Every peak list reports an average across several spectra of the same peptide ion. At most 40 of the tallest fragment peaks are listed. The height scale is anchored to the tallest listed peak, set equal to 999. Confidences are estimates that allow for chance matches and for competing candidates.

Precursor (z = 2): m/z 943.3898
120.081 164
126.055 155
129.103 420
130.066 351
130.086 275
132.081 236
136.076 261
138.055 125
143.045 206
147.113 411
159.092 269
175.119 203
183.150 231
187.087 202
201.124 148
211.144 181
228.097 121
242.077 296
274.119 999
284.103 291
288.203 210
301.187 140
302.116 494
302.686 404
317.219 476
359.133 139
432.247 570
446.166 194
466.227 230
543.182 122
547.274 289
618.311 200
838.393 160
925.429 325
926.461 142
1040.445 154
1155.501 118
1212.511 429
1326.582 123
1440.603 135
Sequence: DWGSDLGDDSGYAN[+0.9840]N[+0.9840]GIK
Reliability: 99%
Mods: deamidation on N14 and deamidation on N15
Molecular formula: C79H112N20O34
Backbone bonds with an ion: 13 of 17
Order taken from the database: D1-W2, D5-L6, G11-Y12, G16-I17
Peak annotations:
y1-H2O	129.103
y1-NH3	130.086
imm. Y	136.076
y1	147.113
imm. W	159.092
a2	274.119
b2-H2O	284.103
b2	302.116
y3	317.219
b3	359.133
y4	432.247
b4	446.166
b5-H2O	543.182
y5	547.274
y6	618.311
y8	838.393
y9	925.429
y10	1040.445
y11	1155.501
y12	1212.511
y14	1440.603

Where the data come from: The material is from Escherichia coli. Method used for fragmentation: HCD.